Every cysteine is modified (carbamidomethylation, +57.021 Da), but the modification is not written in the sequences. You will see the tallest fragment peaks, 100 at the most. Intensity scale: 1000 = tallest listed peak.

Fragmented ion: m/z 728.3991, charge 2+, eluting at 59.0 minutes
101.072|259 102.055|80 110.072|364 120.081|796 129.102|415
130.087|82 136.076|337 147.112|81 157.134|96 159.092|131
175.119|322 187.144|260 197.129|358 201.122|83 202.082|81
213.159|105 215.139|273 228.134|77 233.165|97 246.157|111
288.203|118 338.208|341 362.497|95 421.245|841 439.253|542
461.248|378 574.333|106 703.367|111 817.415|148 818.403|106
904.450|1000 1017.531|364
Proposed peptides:
1. [Gln->pyro-Glu]-QLLTLSNELSQAR (confidence 99%)
Formula: C62H106N18O22; Mass error: +7.4 ppm; Taxon: Mus musculus; Precursor neutral mass: 1454.784 Da
Peak annotations: {"904.45": "y8+", "421.25": "b4-H2O+", "439.25": "b4+", "461.25": "y4+", "1017.53": "y9+", "197.13": "a2+", "338.21": "b3+", "175.12": "y1+", "215.14": "LT internal", "187.14": "LT-CO internal", "101.07": "Q immonium", "817.42": "y7+", "703.37": "y6+", "246.16": "y2+", "574.33": "y5+", "201.12": "LS internal", "202.08": "SN internal", "102.06": "E immonium"}

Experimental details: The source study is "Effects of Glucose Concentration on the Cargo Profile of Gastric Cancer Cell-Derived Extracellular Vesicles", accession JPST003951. The origin of the sample is Mus musculus. Conditions of this sample: strain: GAN-KP gastric cancer cells; material: extracellular vesicles from conditioned medium. Protease used: trypsin. The experiment used Q Exactive as its mass spectrometer.